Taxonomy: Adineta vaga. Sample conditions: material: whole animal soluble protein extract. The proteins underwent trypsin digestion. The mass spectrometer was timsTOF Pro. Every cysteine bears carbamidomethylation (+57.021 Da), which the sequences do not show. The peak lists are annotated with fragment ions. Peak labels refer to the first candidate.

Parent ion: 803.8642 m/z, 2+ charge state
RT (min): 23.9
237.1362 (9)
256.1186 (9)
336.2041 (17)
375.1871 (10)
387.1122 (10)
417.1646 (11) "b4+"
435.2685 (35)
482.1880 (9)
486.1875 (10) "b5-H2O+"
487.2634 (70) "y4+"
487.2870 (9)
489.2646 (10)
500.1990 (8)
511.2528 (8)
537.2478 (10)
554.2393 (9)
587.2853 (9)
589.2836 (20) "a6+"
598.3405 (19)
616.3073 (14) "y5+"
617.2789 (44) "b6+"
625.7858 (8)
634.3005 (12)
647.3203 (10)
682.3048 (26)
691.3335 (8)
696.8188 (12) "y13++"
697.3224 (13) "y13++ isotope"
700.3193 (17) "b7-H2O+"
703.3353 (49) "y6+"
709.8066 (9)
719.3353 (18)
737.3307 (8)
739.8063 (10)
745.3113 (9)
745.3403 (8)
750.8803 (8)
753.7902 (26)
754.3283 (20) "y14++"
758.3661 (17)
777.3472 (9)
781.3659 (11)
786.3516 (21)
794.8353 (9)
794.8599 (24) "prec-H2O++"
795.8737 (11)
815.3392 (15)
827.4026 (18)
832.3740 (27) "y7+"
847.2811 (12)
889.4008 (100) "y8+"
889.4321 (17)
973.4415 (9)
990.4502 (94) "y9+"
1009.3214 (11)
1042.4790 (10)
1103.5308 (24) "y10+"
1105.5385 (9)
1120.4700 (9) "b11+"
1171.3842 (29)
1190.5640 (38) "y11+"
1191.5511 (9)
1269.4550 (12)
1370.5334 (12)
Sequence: VDN[Deamidated]SSLTGESEPQSR
Conf.: 0.95
Mods: deamidation on N3; Monoisotopic mass: 1605.7118 Da; Share of listed intensity explained: 50%; Bonds covered: 10 of 14; Observed mass: 1605.714 Da; Residues whose order the peaks leave open: N3-S4, P12-R15